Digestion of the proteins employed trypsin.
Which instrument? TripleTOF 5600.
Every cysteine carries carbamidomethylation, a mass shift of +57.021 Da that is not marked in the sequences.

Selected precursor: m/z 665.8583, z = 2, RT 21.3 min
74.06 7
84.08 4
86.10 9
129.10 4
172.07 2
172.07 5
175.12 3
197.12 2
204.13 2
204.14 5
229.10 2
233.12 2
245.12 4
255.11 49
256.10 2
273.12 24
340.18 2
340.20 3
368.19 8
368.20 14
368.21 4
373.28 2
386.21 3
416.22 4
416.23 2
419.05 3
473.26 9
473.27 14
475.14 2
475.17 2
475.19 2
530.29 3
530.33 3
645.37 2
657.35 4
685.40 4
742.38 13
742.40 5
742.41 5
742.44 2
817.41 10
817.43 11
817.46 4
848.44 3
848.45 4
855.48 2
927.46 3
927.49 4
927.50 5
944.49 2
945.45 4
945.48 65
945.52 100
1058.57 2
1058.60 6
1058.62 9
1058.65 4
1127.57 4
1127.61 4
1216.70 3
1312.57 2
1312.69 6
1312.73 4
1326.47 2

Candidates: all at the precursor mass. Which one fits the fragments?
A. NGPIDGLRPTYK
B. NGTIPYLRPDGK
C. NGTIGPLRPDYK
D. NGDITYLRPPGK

B, i.e. NGTIPYLRPDGK. How many b and y ions does each candidate match? 1 for A, 9 for B, 5 for C and 2 for D.

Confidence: very strong
Matched peaks: 86.10 -> immonium L/I, 129.10 -> y1-H2O, 172.07 -> b2, 245.12 -> a3, 255.11 -> b3-H2O, 273.12 -> b3, 368.20 -> b4-H2O, 416.22 -> y4, 473.26 -> y8++, 657.35 -> p-NH3++, 685.40 -> y6, 742.38 -> b7-NH3, 848.45 -> y7, 927.50 -> y8-H2O, 945.52 -> y8, 1058.60 -> y9, 1127.57 -> b10